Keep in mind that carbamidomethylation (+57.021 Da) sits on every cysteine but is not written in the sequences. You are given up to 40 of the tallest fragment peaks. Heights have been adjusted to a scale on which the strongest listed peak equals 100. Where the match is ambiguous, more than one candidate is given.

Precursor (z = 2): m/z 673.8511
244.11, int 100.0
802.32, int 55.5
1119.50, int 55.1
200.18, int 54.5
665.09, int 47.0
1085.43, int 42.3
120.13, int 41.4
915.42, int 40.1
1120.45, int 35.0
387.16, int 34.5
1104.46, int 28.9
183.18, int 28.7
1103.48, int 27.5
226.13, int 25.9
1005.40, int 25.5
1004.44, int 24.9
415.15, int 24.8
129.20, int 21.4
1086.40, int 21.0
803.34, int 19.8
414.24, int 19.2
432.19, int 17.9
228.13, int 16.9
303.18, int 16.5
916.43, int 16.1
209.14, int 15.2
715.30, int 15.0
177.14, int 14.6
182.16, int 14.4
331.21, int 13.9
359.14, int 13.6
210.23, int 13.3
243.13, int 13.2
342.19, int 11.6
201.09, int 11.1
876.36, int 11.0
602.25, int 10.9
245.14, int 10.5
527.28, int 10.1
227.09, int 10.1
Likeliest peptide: QVGFLSLQDDPK - high
Modified residues: none | Molecular formula: C60H95N15O20 | Mass error: -0.1 ppm | Intensity explained: 70% | Cleavages seen: 7 of 11 | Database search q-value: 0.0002 | Organism: Homo sapiens | Stretches of unproven order: Q1-V2, G3-F4, Q8-D9, P11-K12
Fragment annotation:
244.11, int 100.0 [y2]
802.32, int 55.5 [y7]
1119.50, int 55.1 [y10]
200.18, int 54.5 [a2]
665.09, int 47.0 [prec-H2O^2+]
1085.43, int 42.3 [b10-H2O]
120.13, int 41.4 [imm(F)]
915.42, int 40.1 [y8]
1120.45, int 35.0 [y10 iso1]
387.16, int 34.5 [unassigned]
1104.46, int 28.9 [unassigned]
183.18, int 28.7 [unassigned]
1103.48, int 27.5 [b10]
226.13, int 25.9 [y2-H2O]
1005.40, int 25.5 [unassigned]
1004.44, int 24.9 [unassigned]
415.15, int 24.8 [b4-NH3]
129.20, int 21.4 [unassigned]
1086.40, int 21.0 [b10-H2O iso1]
803.34, int 19.8 [y7 iso1]
414.24, int 19.2 [b4-H2O]
432.19, int 17.9 [b4]
228.13, int 16.9 [b2]
303.18, int 16.5 [unassigned]
916.43, int 16.1 [y8 iso1]
209.14, int 15.2 [unassigned]
715.30, int 15.0 [y6]
177.14, int 14.6 [unassigned]
182.16, int 14.4 [unassigned]
331.21, int 13.9 [unassigned]
359.14, int 13.6 [y3]
210.23, int 13.3 [unassigned]
243.13, int 13.2 [unassigned]
342.19, int 11.6 [y3-NH3]
201.09, int 11.1 [unassigned]
876.36, int 11.0 [unassigned]
602.25, int 10.9 [y5]
245.14, int 10.5 [unassigned]
527.28, int 10.1 [b5-H2O]
227.09, int 10.1 [unassigned]

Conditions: Sample species: Homo sapiens. Peptides were generated by digestion with trypsin. These are HCD spectra acquired on Orbitrap Fusion Lumos. Expect fragment mass errors of up to 0.5 m/z.